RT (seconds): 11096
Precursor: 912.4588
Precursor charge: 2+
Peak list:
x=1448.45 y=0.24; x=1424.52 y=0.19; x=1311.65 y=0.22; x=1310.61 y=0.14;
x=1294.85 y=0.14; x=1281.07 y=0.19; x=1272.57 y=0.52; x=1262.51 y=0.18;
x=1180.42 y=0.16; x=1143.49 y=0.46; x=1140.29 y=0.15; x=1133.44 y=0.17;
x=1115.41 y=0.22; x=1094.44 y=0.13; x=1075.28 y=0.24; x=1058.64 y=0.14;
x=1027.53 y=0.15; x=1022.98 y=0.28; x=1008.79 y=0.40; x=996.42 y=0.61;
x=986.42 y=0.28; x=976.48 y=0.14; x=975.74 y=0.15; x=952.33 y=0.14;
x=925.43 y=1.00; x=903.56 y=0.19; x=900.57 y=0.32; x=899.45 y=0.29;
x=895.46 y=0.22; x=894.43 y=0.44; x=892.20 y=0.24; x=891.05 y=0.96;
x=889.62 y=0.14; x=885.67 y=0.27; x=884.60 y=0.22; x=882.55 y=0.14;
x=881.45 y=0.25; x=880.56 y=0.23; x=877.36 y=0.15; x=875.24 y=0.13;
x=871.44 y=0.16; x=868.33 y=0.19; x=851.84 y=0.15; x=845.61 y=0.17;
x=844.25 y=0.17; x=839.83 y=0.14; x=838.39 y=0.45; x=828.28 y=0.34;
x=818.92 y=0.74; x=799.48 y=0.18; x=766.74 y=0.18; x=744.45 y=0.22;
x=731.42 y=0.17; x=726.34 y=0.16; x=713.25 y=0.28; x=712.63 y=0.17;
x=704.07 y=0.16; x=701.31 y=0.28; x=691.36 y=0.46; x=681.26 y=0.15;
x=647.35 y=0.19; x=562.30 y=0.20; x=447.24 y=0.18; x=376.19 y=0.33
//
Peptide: GYAFIEFASFEDAK(+229.16) 99%
Calculated mass: 1822.8981 Da | Precursor error: +2.7 ppm | Intensity explained: 40% | Bond coverage: 9 of 13 | Residues the ladder does not order: G1-I5
Peak identities: [(376.19, "y1"), (447.24, "y2"), (562.30, "y3"), (691.36, "y4"), (838.39, "y5"), (925.43, "y6"), (996.42, "y7"), (1143.49, "y8"), (1272.57, "y9"), (681.26, "b6"), (828.28, "b7"), (899.45, "b8"), (986.42, "b9"), (1133.44, "b10"), (1262.51, "b11"), (1448.45, "b13"), (881.45, "b8-H2O"), (1115.41, "b10-H2O"), (903.56, "parent-H2O²⁺"), (882.55, "b8-H2O+i")]

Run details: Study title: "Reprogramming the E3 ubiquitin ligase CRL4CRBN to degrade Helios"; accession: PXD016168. Organism(s): Homo sapiens. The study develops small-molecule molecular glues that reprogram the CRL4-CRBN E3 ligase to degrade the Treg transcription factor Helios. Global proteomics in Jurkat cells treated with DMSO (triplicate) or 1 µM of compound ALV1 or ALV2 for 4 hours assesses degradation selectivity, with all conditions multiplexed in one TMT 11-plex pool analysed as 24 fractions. Sample details: run type: fraction series; strain: Jurkat; material: cells; health: T-cell acute lymphoblastic leukemia cell line; time: 4 hours; tmt channels: vehicle (DMSO) x3, ALV1 1 µM, ALV2 1 µM; fraction: 6. The sample was digested using trypsin. Spectra were recorded on Orbitrap Fusion Lumos using CID fragmentation. The fragment scans are low resolution (about ±0.5 m/z).